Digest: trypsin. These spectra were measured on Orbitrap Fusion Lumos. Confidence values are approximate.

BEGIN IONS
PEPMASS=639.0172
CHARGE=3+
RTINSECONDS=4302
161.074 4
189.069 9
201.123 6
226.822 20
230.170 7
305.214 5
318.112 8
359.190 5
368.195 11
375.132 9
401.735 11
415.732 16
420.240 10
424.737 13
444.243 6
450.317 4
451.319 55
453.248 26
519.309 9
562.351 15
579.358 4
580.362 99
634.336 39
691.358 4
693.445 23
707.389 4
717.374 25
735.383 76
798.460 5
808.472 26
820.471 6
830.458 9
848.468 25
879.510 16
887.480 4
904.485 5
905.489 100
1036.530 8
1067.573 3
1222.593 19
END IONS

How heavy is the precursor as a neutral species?
1914.030 Da, calculated as (m/z − 1.00728) × 3.

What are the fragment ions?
[(905.489, "b6"), (580.362, "y2"), (735.383, "b4"), (451.319, "y1"), (634.336, "b3"), (808.472, "y4"), (848.468, "b5"), (717.374, "b4-H2O"), (693.445, "y3"), (1222.593, "b9"), (879.510, "y5"), (562.351, "y2-H2O"), (420.240, "b1"), (519.309, "b2"), (375.132, "int GMAD"), (189.069, "int GM"), (830.458, "b5-H2O"), (318.112, "int MAD"), (1036.530, "b7"), (820.471, "a5"), (305.214, "tag ion"), (887.480, "b6-H2O"), (161.074, "int GM-CO"), (707.389, "a4"), (1067.573, "y7")]

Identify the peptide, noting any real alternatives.
1. [+304.2071]-DVDTLGMADIEK[+304.2071] [confident]